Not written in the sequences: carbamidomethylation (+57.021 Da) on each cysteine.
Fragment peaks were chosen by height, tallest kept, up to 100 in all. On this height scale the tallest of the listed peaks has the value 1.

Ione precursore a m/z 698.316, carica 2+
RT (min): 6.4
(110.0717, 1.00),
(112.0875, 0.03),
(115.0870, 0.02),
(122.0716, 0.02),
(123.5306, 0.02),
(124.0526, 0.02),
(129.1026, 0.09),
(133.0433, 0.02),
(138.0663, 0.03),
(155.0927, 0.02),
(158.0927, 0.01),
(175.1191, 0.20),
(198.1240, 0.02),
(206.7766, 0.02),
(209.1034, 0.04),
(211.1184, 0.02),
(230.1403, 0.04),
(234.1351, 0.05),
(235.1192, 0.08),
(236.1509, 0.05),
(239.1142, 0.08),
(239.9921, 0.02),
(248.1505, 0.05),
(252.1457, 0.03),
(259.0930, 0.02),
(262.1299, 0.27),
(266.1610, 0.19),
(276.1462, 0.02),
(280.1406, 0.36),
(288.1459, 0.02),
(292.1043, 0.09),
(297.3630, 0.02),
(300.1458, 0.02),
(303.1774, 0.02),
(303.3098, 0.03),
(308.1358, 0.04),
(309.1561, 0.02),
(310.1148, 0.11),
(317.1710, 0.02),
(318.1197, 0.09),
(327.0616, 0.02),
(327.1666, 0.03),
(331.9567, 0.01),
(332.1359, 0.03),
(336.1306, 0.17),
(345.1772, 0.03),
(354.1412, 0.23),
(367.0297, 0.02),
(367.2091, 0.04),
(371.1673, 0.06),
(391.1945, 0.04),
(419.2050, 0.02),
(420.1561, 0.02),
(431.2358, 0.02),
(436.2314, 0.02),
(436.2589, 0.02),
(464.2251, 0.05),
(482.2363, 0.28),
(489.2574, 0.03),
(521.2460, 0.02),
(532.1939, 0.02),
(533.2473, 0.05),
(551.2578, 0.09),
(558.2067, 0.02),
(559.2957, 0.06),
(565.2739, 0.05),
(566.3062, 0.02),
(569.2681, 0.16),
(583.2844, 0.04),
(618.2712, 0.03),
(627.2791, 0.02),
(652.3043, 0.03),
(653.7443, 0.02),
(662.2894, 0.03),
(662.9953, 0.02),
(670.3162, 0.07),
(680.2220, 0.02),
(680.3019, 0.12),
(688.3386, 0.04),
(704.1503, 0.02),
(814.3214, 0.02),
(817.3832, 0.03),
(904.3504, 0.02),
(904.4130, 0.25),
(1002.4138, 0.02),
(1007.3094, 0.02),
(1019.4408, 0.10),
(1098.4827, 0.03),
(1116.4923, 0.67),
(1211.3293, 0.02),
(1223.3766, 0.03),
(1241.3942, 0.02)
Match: AAHPDSEEQQQR
Confidence: 99%
Modified residues: none | Monoisotopic mass: 1394.6175 Da | Observed mass: 1394.617 Da
Peak annotations: Imm-H = 110.0717; Imm-R-17 = 112.0875; a2 = 115.0870; y1-17 = 158.0927; y1 = 175.1191; int AH = 209.1034; int HP = 235.1192; a3 = 252.1457; int EE = 259.0930; b3-18 = 262.1299; b3 = 280.1406; y2 = 303.1774; y3 = 431.2358; int PDSEE = 558.2067; y4 = 559.2957; y10-18(2+) = 618.2712; y10(2+) = 627.2791; y5 = 688.3386; y6 = 817.3832; y7 = 904.4130; y8-17 = 1002.4138; y8 = 1019.4408; y9-18 = 1098.4827; y9 = 1116.4923

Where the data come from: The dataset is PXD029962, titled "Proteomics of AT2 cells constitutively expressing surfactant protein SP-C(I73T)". The sample under study is from Mus musculus. Protease used: trypsin. The spectra come from Q Exactive HF, and fragmentation was by HCD.